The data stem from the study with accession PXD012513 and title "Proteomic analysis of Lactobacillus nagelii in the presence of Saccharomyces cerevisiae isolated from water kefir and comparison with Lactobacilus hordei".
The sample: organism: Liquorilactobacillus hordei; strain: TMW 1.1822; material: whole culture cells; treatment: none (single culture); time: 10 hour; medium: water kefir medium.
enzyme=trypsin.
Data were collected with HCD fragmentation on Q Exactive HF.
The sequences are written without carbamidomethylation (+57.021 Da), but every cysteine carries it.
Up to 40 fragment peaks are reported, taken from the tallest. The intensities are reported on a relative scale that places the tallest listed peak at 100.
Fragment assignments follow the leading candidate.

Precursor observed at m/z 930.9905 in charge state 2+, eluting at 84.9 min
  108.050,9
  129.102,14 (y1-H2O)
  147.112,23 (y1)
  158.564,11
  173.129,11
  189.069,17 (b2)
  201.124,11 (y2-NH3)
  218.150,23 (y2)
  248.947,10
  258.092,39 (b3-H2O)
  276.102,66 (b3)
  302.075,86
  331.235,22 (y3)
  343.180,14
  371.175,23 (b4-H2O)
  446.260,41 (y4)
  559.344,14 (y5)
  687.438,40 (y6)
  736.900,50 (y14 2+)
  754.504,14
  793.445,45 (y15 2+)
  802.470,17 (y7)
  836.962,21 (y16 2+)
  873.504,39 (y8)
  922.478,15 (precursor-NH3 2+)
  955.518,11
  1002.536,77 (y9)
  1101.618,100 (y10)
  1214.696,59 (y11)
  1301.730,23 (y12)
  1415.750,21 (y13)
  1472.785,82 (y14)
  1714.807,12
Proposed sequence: GMSIGNSLVEADKIDLAK
Reliability: secure, 99%
Other candidates: none in contention
Mods: none | Calculated mass: 1859.9663 Da | Error: +0.1 ppm | Bond coverage: 16 of 17 | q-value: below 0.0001 | Protein's organism: Liquorilactobacillus hordei | Order not shown by the fragments: G1-M2